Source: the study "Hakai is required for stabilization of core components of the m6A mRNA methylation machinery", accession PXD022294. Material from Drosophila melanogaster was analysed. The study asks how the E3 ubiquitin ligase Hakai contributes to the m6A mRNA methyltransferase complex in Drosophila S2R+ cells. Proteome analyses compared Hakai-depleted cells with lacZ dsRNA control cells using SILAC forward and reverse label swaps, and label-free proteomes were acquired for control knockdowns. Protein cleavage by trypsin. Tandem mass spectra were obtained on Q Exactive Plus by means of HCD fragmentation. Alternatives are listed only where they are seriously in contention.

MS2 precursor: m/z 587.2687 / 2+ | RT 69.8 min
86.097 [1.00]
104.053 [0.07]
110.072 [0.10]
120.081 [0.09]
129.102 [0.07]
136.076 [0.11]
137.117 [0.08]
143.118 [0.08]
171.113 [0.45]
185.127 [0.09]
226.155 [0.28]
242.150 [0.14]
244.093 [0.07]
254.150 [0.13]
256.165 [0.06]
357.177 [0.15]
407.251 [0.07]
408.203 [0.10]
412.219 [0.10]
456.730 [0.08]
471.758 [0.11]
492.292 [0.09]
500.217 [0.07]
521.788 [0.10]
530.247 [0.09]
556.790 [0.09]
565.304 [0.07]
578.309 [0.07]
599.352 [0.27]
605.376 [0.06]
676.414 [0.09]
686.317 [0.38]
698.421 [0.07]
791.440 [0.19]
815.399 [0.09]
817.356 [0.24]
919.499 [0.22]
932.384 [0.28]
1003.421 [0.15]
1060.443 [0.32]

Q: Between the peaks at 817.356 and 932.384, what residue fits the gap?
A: Difference 115.028, in line with aspartate (D) (residue mass 115.027).

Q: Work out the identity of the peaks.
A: 86.10 (imm(L/I)), 104.05 (imm(M)), 143.12 (a2), 171.11 (b2), 185.13 (y1), 242.15 (b3), 244.09 (internal GAD), 254.15 (y2-H2O), 357.18 (b4), 500.22 (y3), 686.32 (y5), 817.36 (y6), 932.38 (y7), 1003.42 (y8), 1060.44 (y9)

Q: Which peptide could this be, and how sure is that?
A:
1) LGADMVSC[Nethylmaleimide]SR[Label:13C(6)15N(4)] (prob. 99%)

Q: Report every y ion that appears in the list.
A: y1, y3, y5, y6, y7, y8 and y9.

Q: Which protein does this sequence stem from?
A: GH11341p (Rpn5, Q9V3Z4), residues 56 to 65.

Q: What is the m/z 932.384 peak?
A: It is y7 at m/z 932.384: the last 7 residues (DMVSCSR), charge 1+.